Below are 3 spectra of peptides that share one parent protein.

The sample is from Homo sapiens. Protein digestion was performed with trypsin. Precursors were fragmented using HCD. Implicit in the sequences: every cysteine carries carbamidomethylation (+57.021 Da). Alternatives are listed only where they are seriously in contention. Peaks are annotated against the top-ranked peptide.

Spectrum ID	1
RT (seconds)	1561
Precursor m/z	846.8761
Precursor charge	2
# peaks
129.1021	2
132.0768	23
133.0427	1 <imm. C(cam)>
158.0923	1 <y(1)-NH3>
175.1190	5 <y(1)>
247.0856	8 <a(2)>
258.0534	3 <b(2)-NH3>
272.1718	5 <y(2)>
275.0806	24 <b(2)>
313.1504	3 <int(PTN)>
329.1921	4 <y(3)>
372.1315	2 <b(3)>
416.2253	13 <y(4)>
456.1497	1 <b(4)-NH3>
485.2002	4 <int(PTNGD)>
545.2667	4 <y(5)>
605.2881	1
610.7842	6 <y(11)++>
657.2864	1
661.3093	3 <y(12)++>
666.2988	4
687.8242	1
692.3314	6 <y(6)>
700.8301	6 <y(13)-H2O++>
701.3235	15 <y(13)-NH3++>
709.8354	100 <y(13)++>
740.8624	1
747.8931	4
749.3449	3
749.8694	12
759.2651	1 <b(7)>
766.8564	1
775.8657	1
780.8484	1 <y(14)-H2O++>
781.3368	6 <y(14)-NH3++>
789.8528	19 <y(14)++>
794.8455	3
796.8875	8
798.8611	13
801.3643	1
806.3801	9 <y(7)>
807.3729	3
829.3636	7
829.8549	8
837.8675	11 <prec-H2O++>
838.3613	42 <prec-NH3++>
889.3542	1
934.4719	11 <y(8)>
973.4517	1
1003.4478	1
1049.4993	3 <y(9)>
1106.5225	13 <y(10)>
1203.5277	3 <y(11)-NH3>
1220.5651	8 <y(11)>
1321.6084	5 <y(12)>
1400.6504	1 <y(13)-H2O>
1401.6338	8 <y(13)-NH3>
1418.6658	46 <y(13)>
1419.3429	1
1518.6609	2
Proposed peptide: NCPTNGDKNFESGPR
How sure: almost certain

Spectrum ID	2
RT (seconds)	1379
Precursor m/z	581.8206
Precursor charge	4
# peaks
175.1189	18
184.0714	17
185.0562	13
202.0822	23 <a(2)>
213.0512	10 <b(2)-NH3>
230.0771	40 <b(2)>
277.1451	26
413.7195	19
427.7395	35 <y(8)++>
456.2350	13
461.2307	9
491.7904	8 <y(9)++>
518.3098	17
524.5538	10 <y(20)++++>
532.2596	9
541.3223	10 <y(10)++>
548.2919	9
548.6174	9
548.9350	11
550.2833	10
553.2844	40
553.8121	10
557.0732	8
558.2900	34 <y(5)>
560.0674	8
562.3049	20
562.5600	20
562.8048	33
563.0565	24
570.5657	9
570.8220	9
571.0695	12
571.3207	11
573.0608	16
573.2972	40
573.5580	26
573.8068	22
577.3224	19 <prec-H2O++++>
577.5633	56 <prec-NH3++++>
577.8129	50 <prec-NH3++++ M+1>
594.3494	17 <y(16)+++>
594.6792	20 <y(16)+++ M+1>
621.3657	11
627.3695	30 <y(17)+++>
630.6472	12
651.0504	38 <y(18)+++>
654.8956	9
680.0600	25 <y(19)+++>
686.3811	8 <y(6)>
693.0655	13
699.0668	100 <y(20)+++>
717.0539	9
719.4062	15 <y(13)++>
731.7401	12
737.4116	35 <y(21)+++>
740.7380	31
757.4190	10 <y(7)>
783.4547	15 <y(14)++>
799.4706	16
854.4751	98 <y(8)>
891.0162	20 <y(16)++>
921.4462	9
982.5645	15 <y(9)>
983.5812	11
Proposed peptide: NDGSAVSKKENIVKPAKGPQEK
How sure: almost certain

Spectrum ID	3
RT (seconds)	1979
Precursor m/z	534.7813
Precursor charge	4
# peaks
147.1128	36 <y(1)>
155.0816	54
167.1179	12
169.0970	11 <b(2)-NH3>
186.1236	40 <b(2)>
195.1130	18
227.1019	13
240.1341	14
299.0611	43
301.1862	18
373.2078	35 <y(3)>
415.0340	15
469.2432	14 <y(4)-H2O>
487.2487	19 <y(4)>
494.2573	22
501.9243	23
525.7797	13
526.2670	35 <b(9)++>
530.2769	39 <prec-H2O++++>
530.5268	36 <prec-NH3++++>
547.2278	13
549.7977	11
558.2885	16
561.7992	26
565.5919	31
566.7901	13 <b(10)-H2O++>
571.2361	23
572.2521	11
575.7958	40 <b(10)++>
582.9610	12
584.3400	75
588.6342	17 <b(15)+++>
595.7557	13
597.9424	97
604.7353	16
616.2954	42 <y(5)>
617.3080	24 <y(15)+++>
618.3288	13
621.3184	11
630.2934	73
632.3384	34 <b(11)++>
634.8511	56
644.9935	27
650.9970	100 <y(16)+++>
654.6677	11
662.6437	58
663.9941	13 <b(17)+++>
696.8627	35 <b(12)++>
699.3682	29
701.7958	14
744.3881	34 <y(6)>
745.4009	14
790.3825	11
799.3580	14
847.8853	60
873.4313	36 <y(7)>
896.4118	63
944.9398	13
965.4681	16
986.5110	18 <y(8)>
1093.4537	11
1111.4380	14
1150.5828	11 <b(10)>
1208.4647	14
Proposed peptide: GKTKDRDYSVLEKENPEK
How sure: almost certain

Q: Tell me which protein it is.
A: E3 ubiquitin-protein ligase RBBP6 (RBBP6, Q7Z6E9).